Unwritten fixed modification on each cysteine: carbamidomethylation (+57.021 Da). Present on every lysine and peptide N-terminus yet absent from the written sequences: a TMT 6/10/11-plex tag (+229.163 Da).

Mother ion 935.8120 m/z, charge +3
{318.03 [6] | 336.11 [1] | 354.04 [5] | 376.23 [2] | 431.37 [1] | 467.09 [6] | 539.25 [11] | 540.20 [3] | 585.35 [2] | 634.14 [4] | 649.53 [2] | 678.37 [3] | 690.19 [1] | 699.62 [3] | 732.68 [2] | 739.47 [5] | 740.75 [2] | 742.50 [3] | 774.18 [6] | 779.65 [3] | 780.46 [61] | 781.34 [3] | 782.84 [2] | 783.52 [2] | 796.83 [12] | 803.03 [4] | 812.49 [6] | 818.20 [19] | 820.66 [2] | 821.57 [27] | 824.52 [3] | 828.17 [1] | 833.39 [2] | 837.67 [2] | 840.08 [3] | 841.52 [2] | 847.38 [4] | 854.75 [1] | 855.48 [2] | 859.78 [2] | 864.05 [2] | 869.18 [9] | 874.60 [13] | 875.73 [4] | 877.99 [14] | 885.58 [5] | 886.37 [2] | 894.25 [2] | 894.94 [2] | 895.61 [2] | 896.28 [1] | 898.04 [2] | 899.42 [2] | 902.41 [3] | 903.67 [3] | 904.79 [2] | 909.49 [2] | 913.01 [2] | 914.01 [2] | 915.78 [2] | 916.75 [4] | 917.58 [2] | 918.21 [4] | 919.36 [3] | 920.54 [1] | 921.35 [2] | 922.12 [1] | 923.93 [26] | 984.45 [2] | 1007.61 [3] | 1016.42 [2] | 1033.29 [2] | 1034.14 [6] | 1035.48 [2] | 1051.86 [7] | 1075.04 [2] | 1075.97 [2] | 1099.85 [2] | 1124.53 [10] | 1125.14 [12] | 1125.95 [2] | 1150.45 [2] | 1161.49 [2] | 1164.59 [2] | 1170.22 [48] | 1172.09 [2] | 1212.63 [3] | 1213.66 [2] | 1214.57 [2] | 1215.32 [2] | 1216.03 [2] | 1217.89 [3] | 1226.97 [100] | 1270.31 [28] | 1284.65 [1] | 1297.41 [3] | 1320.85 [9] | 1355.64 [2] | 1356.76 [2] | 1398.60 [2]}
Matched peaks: y3 +STM(ox) (354.04); y4 +L (467.09); y5 +K (824.52); b10 (1150.45); b11 +F (1297.41); b14++ +TNE (821.57); b15++ +I (877.99); b18++ +INK (1170.22); b19++ +L (1226.97); b20++ +S (1270.31); b21++ +T (1320.85); b15-H2O++ (869.18)
Candidate sequences:
- DIGGSSSTTDFTNEIINKLSTM(ox) | 99%
Mods: oxidation on M22
Elemental formula: C113[13C]8H199N27[15N]2O44S
Precursor mass error: -0.5 ppm
Intensity explained: 41%
Bond coverage: 9 of 21
Protein: Isocitrate dehydrogenase [NAD] subunit 1, mitochondrial (IDH1, P28834)
Protein's organism: Saccharomyces cerevisiae
Neutral mass: 2804.414 Da

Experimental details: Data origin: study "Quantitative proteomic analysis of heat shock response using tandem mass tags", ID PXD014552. Species sampled: Saccharomyces cerevisiae. Conditions of this sample: run type: fraction series; method: TMT 2-plex, multinotch SPS-MS3, Orbitrap Fusion; fraction: super-fraction 11. Fragments were measured at unit resolution, so match them within 0.5 m/z.